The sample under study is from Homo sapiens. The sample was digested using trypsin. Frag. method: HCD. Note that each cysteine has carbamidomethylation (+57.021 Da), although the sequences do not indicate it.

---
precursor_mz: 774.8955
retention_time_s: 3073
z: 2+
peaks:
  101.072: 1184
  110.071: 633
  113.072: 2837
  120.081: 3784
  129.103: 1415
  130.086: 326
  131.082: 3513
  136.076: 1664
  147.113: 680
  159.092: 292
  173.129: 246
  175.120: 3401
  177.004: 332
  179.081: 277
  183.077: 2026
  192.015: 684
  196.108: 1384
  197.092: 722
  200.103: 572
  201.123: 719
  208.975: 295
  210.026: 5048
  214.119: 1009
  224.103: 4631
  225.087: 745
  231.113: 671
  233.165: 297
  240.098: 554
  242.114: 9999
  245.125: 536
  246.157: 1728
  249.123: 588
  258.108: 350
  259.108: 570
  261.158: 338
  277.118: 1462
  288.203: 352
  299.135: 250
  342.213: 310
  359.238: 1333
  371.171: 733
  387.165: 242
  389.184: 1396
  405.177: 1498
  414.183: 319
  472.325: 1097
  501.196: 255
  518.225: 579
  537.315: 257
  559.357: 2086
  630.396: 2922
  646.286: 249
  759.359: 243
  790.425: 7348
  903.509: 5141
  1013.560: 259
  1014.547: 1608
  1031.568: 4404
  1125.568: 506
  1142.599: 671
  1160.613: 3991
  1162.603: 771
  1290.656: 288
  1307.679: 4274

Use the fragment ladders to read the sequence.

Precursor m/z 774.8955 at 2+ works out to 1547.776 Da neutral mass.

The y ladder begins at 19.018 (water plus a proton) and is read from the C-terminus:
y1 175.120: +156.102 = R
y2 246.157: +71.037 = A
y3 359.238: +113.081 = L/I
y4 472.325: +113.087 = L/I
y5 559.357: +87.032 = S
y6 630.396: +71.039 = A
y7 790.425: +160.029 = C(+57.02)
y8 903.509: +113.084 = L/I
y9 1031.568: +128.059 = Q
y10 1160.613: +129.045 = E
y11 1307.679: +147.066 = F
Remaining mass between the last y ion and MH+: 241.10 = a stretch of undetermined residues

In the b series, reading runs from the N-terminus and begins at a proton (1.007):
b(n) 242.114: +241.107 = a stretch of undetermined residues
b(n) 389.184: +147.070 = F
b(n) 518.225: +129.041 = E
b(n) 646.286: +128.061 = Q

Sequence with mass gaps: <gap 241.107>FEQLCASLLAR. Each L may be isoleucine.

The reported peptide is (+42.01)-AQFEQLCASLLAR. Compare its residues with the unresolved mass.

(+42.01)-AQ weighs 241.106, for the gap of 241.107.
Its calculated mass is 1547.777 Da, and the precursor gives 1547.776.

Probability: 0.99
Peak labels: [(101.072, "immonium Q"), (120.081, "immonium F"), (173.129, "int(SL-CO)"), (175.120, "y1"), (201.123, "int(SL)"), (214.119, "a2"), (224.103, "b2-H2O"), (225.087, "b2-NH3"), (240.098, "int(EQ-H2O)"), (242.114, "b2"), (246.157, "y2"), (249.123, "int(FE-CO)"), (258.108, "int(EQ)"), (259.108, "int(FE-H2O)"), (277.118, "int(FE)"), (342.213, "y3-NH3"), (359.238, "y3"), (371.171, "b3-H2O"), (387.165, "int(QFE-H2O)"), (389.184, "b3"), (405.177, "int(QFE)"), (472.325, "y4"), (501.196, "b4-NH3"), (518.225, "b4"), (559.357, "y5"), (630.396, "y6"), (646.286, "b5"), (790.425, "y7"), (903.509, "y8"), (1013.560, "y9-H2O"), (1014.547, "y9-NH3"), (1031.568, "y9"), (1142.599, "y10-H2O"), (1160.613, "y10"), (1290.656, "y11-NH3"), (1307.679, "y11")]